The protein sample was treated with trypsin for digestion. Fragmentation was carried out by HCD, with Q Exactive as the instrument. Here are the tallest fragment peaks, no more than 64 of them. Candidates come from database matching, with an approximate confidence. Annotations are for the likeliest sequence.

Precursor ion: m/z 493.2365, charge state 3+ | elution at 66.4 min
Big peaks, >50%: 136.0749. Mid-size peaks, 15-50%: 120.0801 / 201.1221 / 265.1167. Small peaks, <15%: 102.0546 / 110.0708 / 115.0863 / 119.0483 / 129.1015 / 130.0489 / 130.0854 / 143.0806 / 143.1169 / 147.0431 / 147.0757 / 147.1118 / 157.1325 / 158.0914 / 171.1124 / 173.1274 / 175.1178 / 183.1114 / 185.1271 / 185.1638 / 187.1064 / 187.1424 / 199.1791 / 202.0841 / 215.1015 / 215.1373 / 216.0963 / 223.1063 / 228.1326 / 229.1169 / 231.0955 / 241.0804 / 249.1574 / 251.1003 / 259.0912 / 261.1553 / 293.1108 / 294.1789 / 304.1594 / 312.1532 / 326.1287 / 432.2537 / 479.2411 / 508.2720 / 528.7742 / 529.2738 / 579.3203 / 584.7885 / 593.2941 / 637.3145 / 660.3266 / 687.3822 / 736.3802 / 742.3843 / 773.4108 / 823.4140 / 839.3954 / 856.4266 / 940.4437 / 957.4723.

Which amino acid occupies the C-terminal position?
It is arginine (R).

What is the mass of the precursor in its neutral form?
It comes to 1476.688 Da, via (m/z − 1.00728) × 3.

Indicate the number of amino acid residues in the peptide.
The peptide is 11 residues long.

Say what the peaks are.
y1 +R at 175.1178, y2 +E at 304.1594, y3 +K at 432.2537, y4 +F at 579.3203, y5 +Y at 742.3843, y6 +N at 856.4266, y7 +T at 957.4723, y7²⁺ at 479.2411, y8²⁺ +V at 528.7742, y9²⁺ +E at 593.2941, b2 +YE at 293.1108, y1-NH3 at 158.0914, y6-NH3 at 839.3954, y7-NH3 at 940.4437, a2 at 265.1167, int. VT-CO at 173.1274, int. VT-H2O at 183.1114, int. VT at 201.1221, int. TN at 216.0963, int. EV at 229.1169, int. EE-CO at 231.0955, int. EE-H2O at 241.0804, int. EE at 259.0912, E immonium at 102.0546, F immonium at 120.0801, Y immonium at 136.0749, y8²⁺ isotope at 529.2738

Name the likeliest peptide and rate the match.
YEEVTNYFKER
Estimated probability: 99%

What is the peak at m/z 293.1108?
The peak at m/z 293.1108 is the ion b2, which here means the first 2 residues (YE), charge 1+.

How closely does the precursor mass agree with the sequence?
The deviation from the calculated m/z of 493.2368 is -0.6 ppm.

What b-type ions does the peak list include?
b2.